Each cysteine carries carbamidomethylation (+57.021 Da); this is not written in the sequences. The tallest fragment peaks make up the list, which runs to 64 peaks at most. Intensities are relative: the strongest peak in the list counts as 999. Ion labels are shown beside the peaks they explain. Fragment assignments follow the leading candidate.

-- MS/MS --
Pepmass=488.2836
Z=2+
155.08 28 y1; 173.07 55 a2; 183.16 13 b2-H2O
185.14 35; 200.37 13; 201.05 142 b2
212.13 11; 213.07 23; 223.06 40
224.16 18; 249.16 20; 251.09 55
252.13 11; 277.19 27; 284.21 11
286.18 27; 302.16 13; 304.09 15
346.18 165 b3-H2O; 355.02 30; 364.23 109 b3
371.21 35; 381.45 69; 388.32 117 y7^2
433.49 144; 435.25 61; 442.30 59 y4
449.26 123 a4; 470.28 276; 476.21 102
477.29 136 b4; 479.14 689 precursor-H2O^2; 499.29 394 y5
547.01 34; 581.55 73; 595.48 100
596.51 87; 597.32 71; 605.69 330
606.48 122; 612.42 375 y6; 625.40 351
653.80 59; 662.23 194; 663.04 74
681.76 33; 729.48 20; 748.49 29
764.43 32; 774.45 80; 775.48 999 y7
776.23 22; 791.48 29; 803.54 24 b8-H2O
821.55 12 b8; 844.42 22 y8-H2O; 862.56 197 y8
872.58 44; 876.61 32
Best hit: LSYIGSTVK[Label:13C(6)15N(2)] (confident)
PTMs: a heavy SILAC label on K9 | Monoisotopic mass: 974.5528 Da | Share of listed intensity explained: 56% | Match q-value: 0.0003 | Source protein: Putative lipid kinase NWMN_0695 (NWMN_0695, A6QF35) | Location: 167-175 | Taxon: Staphylococcus aureus | Measured neutral mass: 974.553 Da

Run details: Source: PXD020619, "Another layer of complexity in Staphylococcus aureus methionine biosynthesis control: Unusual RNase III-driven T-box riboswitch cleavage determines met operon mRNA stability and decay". Material from Staphylococcus aureus subsp. aureus str. Newman was analysed. Sample conditions: strain: Newman; material: cells; medium: chemically defined medium without methionine; treatment: methionine addition after methionine deprivation; dose: 10 mM methionine. The digesting enzyme was trypsin. Low-resolution MS/MS; allow 0.5 m/z on fragment masses.